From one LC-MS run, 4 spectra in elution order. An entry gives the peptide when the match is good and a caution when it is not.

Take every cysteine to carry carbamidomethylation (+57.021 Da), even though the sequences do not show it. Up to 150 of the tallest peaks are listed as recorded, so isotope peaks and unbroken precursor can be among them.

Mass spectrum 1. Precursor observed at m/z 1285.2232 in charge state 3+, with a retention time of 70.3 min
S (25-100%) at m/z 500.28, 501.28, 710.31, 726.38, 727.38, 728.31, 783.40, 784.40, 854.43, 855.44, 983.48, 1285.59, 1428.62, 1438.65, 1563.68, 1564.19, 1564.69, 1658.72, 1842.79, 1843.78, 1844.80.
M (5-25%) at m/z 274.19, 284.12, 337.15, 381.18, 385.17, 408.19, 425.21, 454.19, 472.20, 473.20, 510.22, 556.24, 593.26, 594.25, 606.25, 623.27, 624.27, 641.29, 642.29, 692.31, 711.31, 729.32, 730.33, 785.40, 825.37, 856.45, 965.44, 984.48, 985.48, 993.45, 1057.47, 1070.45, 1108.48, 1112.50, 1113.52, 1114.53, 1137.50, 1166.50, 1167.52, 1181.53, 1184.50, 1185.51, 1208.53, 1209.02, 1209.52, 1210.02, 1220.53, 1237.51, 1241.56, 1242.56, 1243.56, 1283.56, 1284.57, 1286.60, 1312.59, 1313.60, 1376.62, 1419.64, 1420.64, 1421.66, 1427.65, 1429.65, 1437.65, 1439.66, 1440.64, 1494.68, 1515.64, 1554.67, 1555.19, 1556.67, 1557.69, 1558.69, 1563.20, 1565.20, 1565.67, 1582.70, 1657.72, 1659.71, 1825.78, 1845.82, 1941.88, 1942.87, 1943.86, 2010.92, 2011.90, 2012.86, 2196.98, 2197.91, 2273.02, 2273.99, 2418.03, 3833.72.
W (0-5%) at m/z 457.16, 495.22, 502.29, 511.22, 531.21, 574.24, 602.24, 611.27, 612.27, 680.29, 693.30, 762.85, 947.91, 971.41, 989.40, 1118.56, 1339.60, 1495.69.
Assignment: QQPASESPPADETVGSGGSEVGQTEDAEEEAGPEPEVR isolated at M+1 (confidence 0.50); else QQPASESPPADETVGSGGSEVGQ(deam)TEDAEEEAGPEPEVR (confidence 0.30)
Either deamidation, or the instrument picked a heavier isotope.
Peaks accounted for for the leading candidate:
274.19  y2
284.12  internal-PAD
337.15  b3-NH3
381.18  internal-PPAD
385.17  internal-PASE
408.19  b4-NH3
425.21  b4
472.20  internal-PASES
495.22  b5-NH3
500.28  y4
501.28  y4 isotope
510.22  internal-PPADE
511.22  internal-PPADE isotope
612.27  y11-H2O++
623.27  b6-H2O
624.27  b6-NH3
641.29  b6
642.29  b6 isotope
710.31  b7-H2O
711.31  b7-H2O isotope
726.38  y6
727.38  y6 isotope
728.31  b7
729.32  b7 isotope
730.33  b7 2nd isotope
783.40  y7
784.40  y7 isotope
785.40  y7 2nd isotope
825.37  b8
854.43  y8
855.44  y8 isotope
856.45  y8 2nd isotope
983.48  y9
984.48  y9 isotope
985.48  y9 2nd isotope
993.45  b10
1070.45  y20-H2O++
1108.48  b11
1112.50  y10
1208.53  y24++
1209.02  y24++ isotope
1209.52  y24++ 2nd isotope
1210.02  y24++ 3rd isotope
1220.53  b12-NH3
1237.51  b12
1241.56  y11
1242.56  y11 isotope
1243.56  y11 2nd isotope
1312.59  y12
1313.60  y12 isotope
1419.64  b14-H2O
1420.64  b14-NH3
1421.66  b14-NH3 isotope
1427.65  y13
1437.65  b14
1438.65  b14 isotope
1439.66  b14 2nd isotope
1494.68  b15
1495.69  b15 isotope
1554.67  y31-NH3++
1556.67  y14
1563.20  y31++
1563.68  b16-H2O
1564.69  b16-H2O isotope
1657.72  y15
1658.72  y15 isotope
1659.71  y15 2nd isotope
1825.78  y17-NH3
1842.79  y17
1843.78  y17 isotope
1844.80  y17 2nd isotope
1941.88  y18
1942.87  y18 isotope
1943.86  y18 2nd isotope
2010.92  b21
2196.98  y21-H2O
2197.91  y21-NH3

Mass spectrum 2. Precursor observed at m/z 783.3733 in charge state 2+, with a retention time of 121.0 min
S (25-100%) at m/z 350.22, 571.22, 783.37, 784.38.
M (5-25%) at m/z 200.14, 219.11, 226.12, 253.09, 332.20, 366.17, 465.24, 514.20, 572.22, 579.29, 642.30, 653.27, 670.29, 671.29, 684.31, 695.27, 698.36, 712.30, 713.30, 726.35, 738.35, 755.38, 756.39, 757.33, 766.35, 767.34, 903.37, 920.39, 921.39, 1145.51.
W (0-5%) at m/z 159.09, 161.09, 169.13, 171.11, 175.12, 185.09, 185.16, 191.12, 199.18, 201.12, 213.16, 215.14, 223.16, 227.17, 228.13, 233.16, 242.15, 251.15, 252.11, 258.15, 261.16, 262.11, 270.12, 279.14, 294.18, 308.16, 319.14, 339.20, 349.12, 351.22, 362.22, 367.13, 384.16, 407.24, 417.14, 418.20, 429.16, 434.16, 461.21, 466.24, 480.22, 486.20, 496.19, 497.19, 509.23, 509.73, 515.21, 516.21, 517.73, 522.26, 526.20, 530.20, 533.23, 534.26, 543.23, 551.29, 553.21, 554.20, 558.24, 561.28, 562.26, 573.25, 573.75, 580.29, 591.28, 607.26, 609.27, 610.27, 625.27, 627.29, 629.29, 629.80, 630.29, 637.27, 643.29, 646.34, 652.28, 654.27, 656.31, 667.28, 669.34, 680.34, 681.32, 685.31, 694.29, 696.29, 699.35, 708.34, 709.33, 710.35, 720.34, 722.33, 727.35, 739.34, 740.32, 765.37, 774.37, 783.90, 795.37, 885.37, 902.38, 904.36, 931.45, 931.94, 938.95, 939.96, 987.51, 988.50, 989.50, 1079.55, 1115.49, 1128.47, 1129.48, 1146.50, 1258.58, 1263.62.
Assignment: SPEDTLNYPQLFAA (confidence 0.85)
Chemical formula: C71H104N16O24
Share of listed intensity explained: 21%
Order not shown by the fragments: S1-P2, E3-D4, L6-N7, P9-Q10
Peaks accounted for:
161.09  y2
185.09  b2
308.16  y3
429.16  b4
530.20  b5
625.27  b6-H2O
757.33  b7
774.37  prec-H2O++
783.37  prec++
902.38  b8-H2O
903.37  b8-NH3
920.39  b8
921.39  b8 isotope
1128.47  b10-NH3
1129.48  b10-NH3 isotope
1145.51  b10
1146.50  b10 isotope
1258.58  b11

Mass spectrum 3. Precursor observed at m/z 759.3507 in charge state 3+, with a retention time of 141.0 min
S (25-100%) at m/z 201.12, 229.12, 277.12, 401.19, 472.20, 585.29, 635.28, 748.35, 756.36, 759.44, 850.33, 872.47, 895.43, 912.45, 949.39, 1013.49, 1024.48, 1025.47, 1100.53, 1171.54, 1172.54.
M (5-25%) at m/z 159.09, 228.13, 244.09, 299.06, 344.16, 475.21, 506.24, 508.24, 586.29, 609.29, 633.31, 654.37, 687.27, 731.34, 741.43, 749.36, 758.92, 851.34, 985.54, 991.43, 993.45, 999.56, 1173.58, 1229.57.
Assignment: EVNEIYDQLFEFLENNMK isolated at M+1 (confidence 0.85); else EVNEIYDQ(deam)LFEFLENNMK (confidence 0.10)
Either deamidation, or the instrument picked a heavier isotope.
Chemical formula: C102H151N23O34S
Share of listed intensity explained: 38%
Order not shown by the fragments: E1-V2, N3-E4, D7-Q8, F12-L13, N15-K18
Peaks accounted for for the leading candidate:
201.12  a2
229.12  b2
472.20  b4
506.24  y4
585.29  b5
586.29  b5 isotope
635.28  y5
731.34  y6-NH3
748.35  b6
749.36  b6 isotope
895.43  y7
991.43  b8
1024.48  y8
1171.54  y9
1172.54  y9 isotope

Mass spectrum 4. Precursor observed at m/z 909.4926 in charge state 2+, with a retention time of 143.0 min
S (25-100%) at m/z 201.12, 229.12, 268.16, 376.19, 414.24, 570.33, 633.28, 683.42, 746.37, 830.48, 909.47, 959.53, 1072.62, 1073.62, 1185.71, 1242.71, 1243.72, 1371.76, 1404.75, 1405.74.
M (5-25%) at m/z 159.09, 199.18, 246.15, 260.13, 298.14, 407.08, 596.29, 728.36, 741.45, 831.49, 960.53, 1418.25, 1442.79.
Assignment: DLFAEGLLEFLRPAVQ (confidence 0.99)
Chemical formula: C85H132N20O24
Share of listed intensity explained: 80%
Order not shown by the fragments: D1-L2, P13-A14, V15-Q16
Peaks accounted for:
201.12  a2
229.12  b2
246.15  y2
268.16  internal-PAV
376.19  b3
414.24  y4
570.33  y5
633.28  b6
683.42  y6
728.36  b7-H2O
746.37  b7
830.48  y7
831.49  y7 isotope
959.53  y8
960.53  y8 isotope
1072.62  y9
1073.62  y9 isotope
1185.71  y10
1242.71  y11
1243.72  y11 isotope
1371.76  y12
1404.75  b12
1442.79  y13

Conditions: The sample is from Cricetulus griseus. Cells were lysed in RIPA buffer with sonication, then digested with trypsin by semi-automated SP3. Peptides were separated by nano C18 reversed-phase LC with a 150 min gradient and analysed by Orbitrap DDA (top 20 HCD) in positive mode. The sample: strain: CHO-K1 (monoclonal antibody producing); material: cells; medium: SFM-II; treatment: temperature shift to 31 °C. The proteins had been digested by trypsin. The instrument in this experiment was Orbitrap Eclipse; ions were fragmented by HCD.